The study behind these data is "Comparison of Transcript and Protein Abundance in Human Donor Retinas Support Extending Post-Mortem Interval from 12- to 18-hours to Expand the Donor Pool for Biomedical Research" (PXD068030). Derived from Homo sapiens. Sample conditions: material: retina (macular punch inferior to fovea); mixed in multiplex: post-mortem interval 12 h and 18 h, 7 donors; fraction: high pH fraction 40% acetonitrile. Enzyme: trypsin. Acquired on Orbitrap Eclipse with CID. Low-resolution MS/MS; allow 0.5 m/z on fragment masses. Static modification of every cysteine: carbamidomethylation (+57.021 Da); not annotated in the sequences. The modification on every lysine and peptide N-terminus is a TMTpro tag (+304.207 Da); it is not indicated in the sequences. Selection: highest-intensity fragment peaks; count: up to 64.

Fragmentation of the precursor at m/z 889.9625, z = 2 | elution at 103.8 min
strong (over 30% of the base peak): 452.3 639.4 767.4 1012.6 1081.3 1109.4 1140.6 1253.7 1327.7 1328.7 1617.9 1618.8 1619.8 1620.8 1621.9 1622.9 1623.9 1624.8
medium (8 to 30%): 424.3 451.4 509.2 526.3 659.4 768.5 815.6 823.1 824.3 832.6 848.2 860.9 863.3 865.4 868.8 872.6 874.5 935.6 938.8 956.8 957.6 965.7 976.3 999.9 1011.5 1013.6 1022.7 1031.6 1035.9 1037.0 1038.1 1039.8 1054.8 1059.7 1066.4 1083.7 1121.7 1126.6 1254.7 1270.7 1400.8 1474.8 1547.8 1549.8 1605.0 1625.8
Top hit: FGGSNPFEIFFGR (99%)
Mods: only the fixed ones
Share of listed intensity explained: 37%
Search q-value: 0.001
Species: Homo sapiens
Neutral mass: 1777.910 Da
Peptide ends: one end was not made by the enzyme
Ions assigned: [(1327.7, "y12"), (767.4, "b5"), (1140.6, "b8"), (1012.6, "y8"), (639.4, "y5"), (452.3, "b1"), (1253.7, "b9"), (1328.7, "y12 M+1"), (768.5, "y6"), (526.3, "y4"), (1011.5, "b7"), (1270.7, "y11"), (1126.6, "y9"), (1400.8, "b10"), (509.2, "b2 or y4-NH3"), (1013.6, "y8 M+1"), (1254.7, "b9 M+1"), (1547.8, "b11"), (424.3, "a1"), (1605.0, "b12")]